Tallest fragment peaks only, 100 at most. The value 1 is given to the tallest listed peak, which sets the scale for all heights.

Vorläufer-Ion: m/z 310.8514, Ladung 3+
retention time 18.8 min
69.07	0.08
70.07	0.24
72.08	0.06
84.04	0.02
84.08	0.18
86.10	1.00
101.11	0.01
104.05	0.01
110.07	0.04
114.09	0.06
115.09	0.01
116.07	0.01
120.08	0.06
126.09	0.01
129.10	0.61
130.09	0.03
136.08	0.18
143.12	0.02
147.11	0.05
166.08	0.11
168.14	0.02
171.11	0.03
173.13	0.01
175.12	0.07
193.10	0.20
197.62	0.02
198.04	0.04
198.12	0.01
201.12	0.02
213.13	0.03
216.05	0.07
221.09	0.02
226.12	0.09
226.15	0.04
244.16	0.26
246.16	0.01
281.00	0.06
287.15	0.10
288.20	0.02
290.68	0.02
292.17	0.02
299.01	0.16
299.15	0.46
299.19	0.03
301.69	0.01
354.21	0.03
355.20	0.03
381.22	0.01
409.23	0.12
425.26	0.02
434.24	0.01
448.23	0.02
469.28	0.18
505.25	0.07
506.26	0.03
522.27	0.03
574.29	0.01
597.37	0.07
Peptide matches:
1. IGYKPQPK - 0.99
Mods: none | Chemical formula: C44H71N11O11 | Precursor error: -1.2 ppm | Bond coverage: 6 of 7 | Observed mass: 929.532 Da | Order not fixed by the main ion series: P5-Q6
Explained peaks: 147.11 y1, 244.16 y2, 469.28 y4, 597.37 y5, 299.19 y5^2, 409.23 y7^2, 171.11 b2, 129.10 y1-H2O, 130.09 y1-NH3, 226.15 y2-H2O, 354.21 y3-H2O, 355.20 y3-NH3, 290.68 y5-NH3^2, 143.12 a2, 193.10 int(GY-CO), 198.12 int(PQ-CO), 221.09 int(GY), 226.12 int(PQ), 292.17 int(YK), 70.07 imm P, 84.04 imm Q-NH3, 84.08 imm K-NH3, 86.10 imm L/I, 101.11 imm K, 136.08 imm Y

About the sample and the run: The biological material was derived from Homo sapiens. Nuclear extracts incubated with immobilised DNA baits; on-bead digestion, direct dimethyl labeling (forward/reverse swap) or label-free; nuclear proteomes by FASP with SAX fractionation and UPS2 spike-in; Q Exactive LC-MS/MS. Digestion: trypsin. Fragmented by HCD.